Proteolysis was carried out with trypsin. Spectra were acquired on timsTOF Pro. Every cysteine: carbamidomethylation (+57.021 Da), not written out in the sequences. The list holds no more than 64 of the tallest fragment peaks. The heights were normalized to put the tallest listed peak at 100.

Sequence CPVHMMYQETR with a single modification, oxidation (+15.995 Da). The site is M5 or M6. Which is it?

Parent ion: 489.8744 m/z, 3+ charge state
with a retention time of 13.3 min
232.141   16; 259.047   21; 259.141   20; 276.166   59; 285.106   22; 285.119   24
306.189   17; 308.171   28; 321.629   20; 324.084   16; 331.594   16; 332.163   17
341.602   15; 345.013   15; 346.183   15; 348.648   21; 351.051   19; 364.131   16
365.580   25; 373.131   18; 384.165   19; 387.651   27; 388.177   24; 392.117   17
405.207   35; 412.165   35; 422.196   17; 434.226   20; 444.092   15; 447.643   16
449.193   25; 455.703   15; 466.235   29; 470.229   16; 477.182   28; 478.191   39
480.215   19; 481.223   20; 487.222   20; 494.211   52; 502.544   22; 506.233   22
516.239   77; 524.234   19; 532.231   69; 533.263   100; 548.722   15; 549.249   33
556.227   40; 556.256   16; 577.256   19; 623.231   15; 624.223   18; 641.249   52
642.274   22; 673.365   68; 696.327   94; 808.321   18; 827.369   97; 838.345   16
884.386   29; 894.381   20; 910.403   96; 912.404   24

The modified residue is M5: CPVHM[Oxidation]MYQETR. b5 at 641.249 and y6 at 827.369 can be matched with the modification on M5, but not with it on M6.

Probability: 99%
Identified fragments:
533.263  y4
827.369  y6
910.403  y7-CH4SO
696.327  y5
516.239  y4-NH3
276.166  y2
641.249  b5
494.211  b4
556.227  y8++
405.207  y3
388.177  y3-NH3
259.141  y2-NH3
481.223  int. PVHM[Oxidation]
384.165  int. VHM[Oxidation]
524.234  y8-CH4SO++
623.231  b5-H2O